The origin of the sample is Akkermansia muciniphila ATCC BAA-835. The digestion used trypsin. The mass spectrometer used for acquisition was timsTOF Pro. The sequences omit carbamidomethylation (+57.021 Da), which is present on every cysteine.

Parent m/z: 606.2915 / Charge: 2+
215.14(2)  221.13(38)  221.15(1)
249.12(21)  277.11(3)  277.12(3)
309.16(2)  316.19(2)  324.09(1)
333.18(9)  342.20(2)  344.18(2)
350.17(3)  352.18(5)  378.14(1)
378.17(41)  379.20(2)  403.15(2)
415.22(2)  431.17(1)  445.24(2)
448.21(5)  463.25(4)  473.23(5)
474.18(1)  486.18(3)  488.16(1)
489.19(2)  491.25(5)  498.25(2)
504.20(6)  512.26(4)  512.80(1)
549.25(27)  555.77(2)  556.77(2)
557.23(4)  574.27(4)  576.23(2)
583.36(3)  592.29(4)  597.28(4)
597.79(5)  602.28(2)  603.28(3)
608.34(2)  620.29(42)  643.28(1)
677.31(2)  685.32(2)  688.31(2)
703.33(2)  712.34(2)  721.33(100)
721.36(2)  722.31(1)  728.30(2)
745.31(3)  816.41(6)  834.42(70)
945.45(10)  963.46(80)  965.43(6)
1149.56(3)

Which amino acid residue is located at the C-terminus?
K, lysine.

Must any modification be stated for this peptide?
No, none to report.

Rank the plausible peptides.
TFEITATDDAK (high)

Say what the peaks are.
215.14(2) [internal-IT]  221.13(38) [a2]  221.15(1) [?]
249.12(21) [b2]  277.11(3) [?]  277.12(3) [internal-FE]
309.16(2) [?]  316.19(2) [?]  324.09(1) [?]
333.18(9) [y3]  342.20(2) [?]  344.18(2) [internal-EIT]
350.17(3) [a3]  352.18(5) [?]  378.14(1) [?]
378.17(41) [b3]  379.20(2) [?]  403.15(2) [internal-ATDD]
415.22(2) [internal-EITA]  431.17(1) [y4-NH3]  445.24(2) [?]
448.21(5) [y4]  463.25(4) [a4]  473.23(5) [b4-H2O]
474.18(1) [?]  486.18(3) [?]  488.16(1) [?]
489.19(2) [?]  491.25(5) [b4]  498.25(2) [?]
504.20(6) [?]  512.26(4) [?]  512.80(1) [?]
549.25(27) [y5]  555.77(2) [y10 2+]  556.77(2) [?]
557.23(4) [?]  574.27(4) [?]  576.23(2) [?]
583.36(3) [?]  592.29(4) [b5]  597.28(4) [precursor-H2O 2+]
597.79(5) [precursor-NH3 2+]  602.28(2) [y6-H2O]  603.28(3) [?]
608.34(2) [?]  620.29(42) [y6]  643.28(1) [?]
677.31(2) [?]  685.32(2) [?]  688.31(2) [?]
703.33(2) [y7-H2O]  712.34(2) [?]  721.33(100) [y7]
721.36(2) [?]  722.31(1) [?]  728.30(2) [?]
745.31(3) [?]  816.41(6) [y8-H2O]  834.42(70) [y8]
945.45(10) [y9-H2O]  963.46(80) [y9]  965.43(6) [?]
1149.56(3) [?]

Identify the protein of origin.
Elongation factor G (fusA, B2UMU2), residues 321 to 331.

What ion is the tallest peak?
The ion y7 gives the peak at m/z 721.33; it corresponds to the last 7 residues (TATDDAK), charge 1+.